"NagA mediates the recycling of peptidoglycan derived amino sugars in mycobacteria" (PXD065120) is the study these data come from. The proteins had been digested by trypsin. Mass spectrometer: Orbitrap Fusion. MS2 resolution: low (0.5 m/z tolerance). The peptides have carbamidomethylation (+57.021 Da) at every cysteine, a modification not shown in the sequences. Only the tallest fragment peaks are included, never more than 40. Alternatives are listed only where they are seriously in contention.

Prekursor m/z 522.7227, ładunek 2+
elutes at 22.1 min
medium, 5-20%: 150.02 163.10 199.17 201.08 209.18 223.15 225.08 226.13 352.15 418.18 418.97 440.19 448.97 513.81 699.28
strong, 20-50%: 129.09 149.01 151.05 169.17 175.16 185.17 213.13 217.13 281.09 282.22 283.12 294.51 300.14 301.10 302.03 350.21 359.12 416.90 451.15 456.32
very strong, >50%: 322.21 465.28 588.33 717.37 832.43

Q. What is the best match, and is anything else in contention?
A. DPDEHEFR [high, 99%]

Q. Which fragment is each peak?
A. 175.16 = y1, 185.17 = a2, 213.13 = b2, 300.14 = a3, 322.21 = y2, 359.12 = y5++, 416.90 = y6++, 451.15 = y3, 465.28 = y7++, 513.81 = prec-H2O++, 588.33 = y4, 717.37 = y5, 832.43 = y6

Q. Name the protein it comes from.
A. CysO-cysteine peptidase (MSMEI_4780, I7FR33), residues 110 to 117.